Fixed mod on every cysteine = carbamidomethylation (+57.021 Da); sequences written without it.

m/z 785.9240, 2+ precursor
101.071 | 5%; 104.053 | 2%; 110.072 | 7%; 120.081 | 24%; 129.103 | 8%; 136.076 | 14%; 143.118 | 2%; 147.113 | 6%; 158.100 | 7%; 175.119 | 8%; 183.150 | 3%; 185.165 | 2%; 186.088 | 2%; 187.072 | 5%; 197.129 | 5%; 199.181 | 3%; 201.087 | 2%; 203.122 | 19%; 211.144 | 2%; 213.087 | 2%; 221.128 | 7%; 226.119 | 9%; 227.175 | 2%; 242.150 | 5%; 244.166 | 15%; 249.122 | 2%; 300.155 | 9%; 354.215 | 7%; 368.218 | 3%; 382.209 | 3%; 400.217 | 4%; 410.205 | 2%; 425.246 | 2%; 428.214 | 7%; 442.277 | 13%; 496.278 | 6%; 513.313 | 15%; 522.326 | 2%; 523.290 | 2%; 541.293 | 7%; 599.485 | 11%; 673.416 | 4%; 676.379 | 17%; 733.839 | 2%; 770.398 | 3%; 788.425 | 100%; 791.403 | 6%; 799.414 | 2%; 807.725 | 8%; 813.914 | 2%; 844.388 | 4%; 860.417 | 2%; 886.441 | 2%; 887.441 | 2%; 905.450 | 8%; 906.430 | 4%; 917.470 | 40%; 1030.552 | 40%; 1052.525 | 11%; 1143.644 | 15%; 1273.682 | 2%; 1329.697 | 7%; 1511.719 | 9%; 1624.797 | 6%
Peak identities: {"175.12": "y1", "788.43": "y8", "917.47": "y9", "1030.55": "y10", "1143.64": "y11", "1329.70": "y13", "242.15": "b3", "428.21": "b5", "541.29": "b6", "410.21": "b5-H2O", "523.29": "b6-H2O", "101.07": "a2", "400.22": "a5", "187.07": "int. GE", "199.18": "int. LL-CO", "227.18": "int. LL", "300.16": "int. IGE"}
Likeliest peptide: AGIGELLEPSTTLGGR (prob. 0.90)
Mods: none
Monoisotopic mass: 1569.8362 Da
Mass error: -1.8 ppm
Explained intensity: 47%
Bonds covered: 6 of 15
Protein: DNA-directed RNA polymerase subunit beta (Tb04.30O21.140, Q583H5)
Taxon: Trypanosoma brucei
Stretches of unproven order: A1-I3, G4-E5, P9-G15

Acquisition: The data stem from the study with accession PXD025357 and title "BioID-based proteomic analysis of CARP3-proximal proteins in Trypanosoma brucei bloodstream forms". The sample derives from Trypanosoma brucei. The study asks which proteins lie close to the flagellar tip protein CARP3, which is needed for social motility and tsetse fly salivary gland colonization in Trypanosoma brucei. Experimental condition: material: cells; time: bloodstream form. Digestion: trypsin. MS used: Q Exactive. Fragments with a clear isotope pattern were recalculated as singly charged ions.